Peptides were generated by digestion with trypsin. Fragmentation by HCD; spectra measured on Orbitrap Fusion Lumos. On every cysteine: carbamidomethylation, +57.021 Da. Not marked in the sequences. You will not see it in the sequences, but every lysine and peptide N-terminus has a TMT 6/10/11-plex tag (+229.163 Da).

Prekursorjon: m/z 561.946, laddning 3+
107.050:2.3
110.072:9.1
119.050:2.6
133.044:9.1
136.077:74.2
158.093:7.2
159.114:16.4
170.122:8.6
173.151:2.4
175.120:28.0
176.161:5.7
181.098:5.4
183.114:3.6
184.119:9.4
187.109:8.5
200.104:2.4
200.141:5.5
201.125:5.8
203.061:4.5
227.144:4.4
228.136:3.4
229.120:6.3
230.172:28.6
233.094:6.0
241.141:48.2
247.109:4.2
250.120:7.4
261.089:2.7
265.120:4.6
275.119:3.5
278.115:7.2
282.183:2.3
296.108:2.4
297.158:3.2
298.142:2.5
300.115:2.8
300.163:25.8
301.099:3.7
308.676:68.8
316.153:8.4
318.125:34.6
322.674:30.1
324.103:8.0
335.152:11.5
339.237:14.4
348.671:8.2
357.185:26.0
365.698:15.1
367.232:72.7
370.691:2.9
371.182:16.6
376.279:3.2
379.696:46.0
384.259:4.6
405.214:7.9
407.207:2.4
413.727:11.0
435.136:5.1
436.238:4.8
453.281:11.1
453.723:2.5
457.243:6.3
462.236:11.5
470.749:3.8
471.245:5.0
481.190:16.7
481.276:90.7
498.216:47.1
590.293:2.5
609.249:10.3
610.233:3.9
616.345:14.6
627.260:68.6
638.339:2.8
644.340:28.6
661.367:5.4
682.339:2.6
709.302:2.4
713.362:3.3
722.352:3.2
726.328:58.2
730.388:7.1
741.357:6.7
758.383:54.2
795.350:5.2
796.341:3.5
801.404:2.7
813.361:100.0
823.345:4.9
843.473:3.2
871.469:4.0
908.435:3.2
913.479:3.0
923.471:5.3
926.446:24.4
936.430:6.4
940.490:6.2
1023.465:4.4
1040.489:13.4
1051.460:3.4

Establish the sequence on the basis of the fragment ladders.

Neutral precursor mass: 1682.816 Da, from m/z 561.946 at charge 3+.

y series, C-terminal residue first, counted from water plus a proton (19.018):
y1 175.120: +156.102 = R
y2 335.152: +160.032 = C(+57.02)
y3 498.216: +163.064 = Y
y4 627.260: +129.044 = E
y5 726.328: +99.068 = V
y6 813.361: +87.033 = S
y7 926.446: +113.085 = L/I
y8 1040.489: +114.043 = N
The whole peptide (MH+) lies 643.33 above the last y ion, matching an unread stretch

Reading the b ions from the N-terminus, with a proton (1.007) as the start:
b1 367.232: +366.225 = H with the terminal +229.16
b2 481.276: +114.044 = N
b3 644.340: +163.064 = Y
b4 758.383: +114.043 = N
b5 871.469: +113.086 = L/I

Match = HNYNLSVEYCR, mass (calc.) = 1682.804 Da. The ladders do not distinguish L from I.

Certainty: high, 99%
Peak assignments:
- y1, 175.120
- y2, 335.152
- y3, 498.216
- y4, 627.260
- y5, 726.328
- y6, 813.361
- y7, 926.446
- y8, 1040.489
- b1, 367.232
- b1^2, 184.119
- b2, 481.276
- b2^2, 241.141
- b3, 644.340
- b3^2, 322.674
- b4, 758.383
- b4^2, 379.696
- b5, 871.469
- b5^2, 436.238
- y1-NH3, 158.093
- y2-NH3, 318.125
- y3-NH3, 481.190
- y4-H2O, 609.249
- y4-NH3, 610.233
- y5-NH3, 709.302
- y6-H2O, 795.350
- y6-NH3, 796.341
- y7-H2O, 908.435
- y8-NH3, 1023.465
- b4-NH3, 741.357
- b4-H2O^2, 370.691
- b4-NH3^2, 371.182
- b6-H2O, 940.490
- b6-H2O^2, 470.749
- b6-NH3^2, 471.245
- a1, 339.237
- a2, 453.281
- a3, 616.345
- a4, 730.388
- a5, 843.473
- internal SV-CO, 159.114
- internal LS-H2O, 183.114
- internal SV, 187.109
- internal NL-CO, 200.141
- internal LS, 201.125
- internal NL, 228.136
- internal VE, 229.120
- internal NY-CO, 250.120
- internal NY, 278.115
- internal YC-CO, 296.108
- internal SVE-H2O, 298.142
- internal SVE, 316.153
- internal YC, 324.103
- imm. H, 110.072
- imm. C(cam), 133.044
- imm. Y, 136.077
- cleaved tag, 230.172